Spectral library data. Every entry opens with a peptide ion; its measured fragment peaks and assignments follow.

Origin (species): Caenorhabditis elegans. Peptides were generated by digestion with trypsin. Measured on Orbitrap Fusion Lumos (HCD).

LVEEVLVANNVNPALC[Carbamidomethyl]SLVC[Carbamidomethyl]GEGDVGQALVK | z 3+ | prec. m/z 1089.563
147.1134 (32%) y1; 169.0976 (14%) internal PA;
178.2497 (13%); 185.1656 (25%) a2;
212.1042 (13%) internal NP; 213.1607 (32%) b2;
229.1192 (13%) internal VE; 246.1824 (32%) y2;
259.0945 (19%) internal EE; 282.1829 (16%) internal PAL;
342.2042 (15%) b3; 343.1453 (19%) internal LC[Carbamidomethyl]S-H2O;
358.1631 (48%) internal VEE; 359.2685 (12%) y3;
361.1563 (17%) internal LC[Carbamidomethyl]S; 399.2014 (12%) internal VANN;
425.3168 (13%); 430.3044 (42%) y4;
441.2759 (12%) internal EVLV; 442.2146 (18%) internal PALC[Carbamidomethyl];
453.2401 (18%) b4-H2O; 457.2249 (14%);
469.2804 (15%); 471.2472 (63%) b4;
513.2449 (14%); 519.1547 (15%);
542.3135 (16%); 552.3052 (12%) b5-H2O;
570.3172 (81%) b5; 584.3265 (22%);
615.3854 (71%) y6; 641.3502 (20%);
642.3377 (12%); 669.3875 (17%);
683.4018 (77%) b6; 714.3186 (15%);
714.4553 (39%) y7; 723.3859 (14%);
741.3931 (14%); 754.4456 (21%);
782.4687 (44%) b7; 829.4863 (17%) y8;
853.5068 (16%) b8; 874.3320 (12%);
886.4999 (56%) y9; 956.4619 (22%);
956.9648 (89%); 987.4866 (14%);
1015.5464 (24%) y10; 1072.5698 (83%) y11;
1081.5784 (18%); 1082.6095 (14%);
1180.6570 (20%) b11; 1181.6595 (23%) b11 isotope;
1216.5643 (12%); 1232.6010 (100%) y12;
1277.6847 (16%) b12-NH3; 1295.7075 (14%);
1331.6664 (67%) y13; 1333.6604 (22%);
1445.7722 (12%) b14-NH3; 1531.7949 (18%) y15;
1532.7910 (23%) y15 isotope; 1691.8234 (17%) y16
ID confidence: confident, 99%

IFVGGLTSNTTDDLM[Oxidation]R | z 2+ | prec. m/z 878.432
112.8251 (7%); 120.0812 (19%) imm. F;
126.2297 (10%); 129.1026 (35%);
142.0760 (9%); 148.0624 (11%);
150.0088 (11%); 171.1502 (14%);
174.1606 (37%); 175.1193 (31%) y1;
178.2450 (27%); 182.1658 (10%);
199.1441 (21%); 201.1201 (11%);
219.1489 (14%); 228.0956 (13%);
228.1336 (11%) internal GGL; 233.1654 (83%) a2;
261.1605 (97%) b2; 299.2082 (19%);
371.2417 (19%) y3-CH4SO; 426.1427 (14%);
429.2514 (16%); 435.2367 (20%) y3;
446.2777 (18%); 486.2730 (16%);
550.2722 (20%) y4; 618.3631 (14%);
670.3026 (17%); 710.0449 (15%);
766.3411 (15%) y6; 798.3978 (14%);
803.3879 (22%) y7-CH4SO; 875.4976 (50%);
917.4344 (15%) y8-CH4SO; 981.4331 (22%) y8;
1004.4708 (52%) y9-CH4SO; 1038.5593 (72%);
1039.5615 (97%); 1068.4669 (41%) y9;
1105.5134 (100%) y10-CH4SO; 1137.6436 (31%);
1138.6300 (57%); 1169.5151 (50%) y10;
1219.5414 (15%); 1275.6262 (25%) y12-CH4SO;
1300.6996 (19%); 1301.6948 (58%);
1332.6412 (86%) y13-CH4SO; 1339.6390 (23%);
1340.6132 (16%); 1372.7631 (15%);
1396.6460 (38%) y13; 1397.6482 (40%) y13 isotope;
1431.7196 (31%) y14-CH4SO; 1486.7798 (20%);
1612.4852 (16%); 1751.2012 (16%)
ID confidence: confident, 99%

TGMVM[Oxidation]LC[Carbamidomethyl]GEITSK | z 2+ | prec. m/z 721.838
115.7358 (10%); 121.3421 (10%);
121.4513 (11%); 124.4737 (12%);
129.5312 (14%); 136.0759 (12%);
147.1121 (19%) y1; 148.0654 (34%);
148.0772 (24%); 178.2396 (19%);
216.3385 (13%); 229.4561 (14%);
234.1458 (33%) y2; 245.0961 (19%);
246.1566 (16%); 247.1123 (21%) internal VM[Oxidation];
261.0571 (16%); 290.1173 (61%) b3;
318.1457 (18%); 335.1949 (43%) y3;
445.2838 (26%); 472.2268 (21%) b5-CH4SO;
634.3407 (37%) y6; 794.3701 (76%) y7;
814.1871 (17%); 907.4607 (100%) y8;
990.4952 (73%) y9-CH4SO; 1054.4933 (78%) y9;
1153.5536 (25%) y10
ID confidence: confident, 99%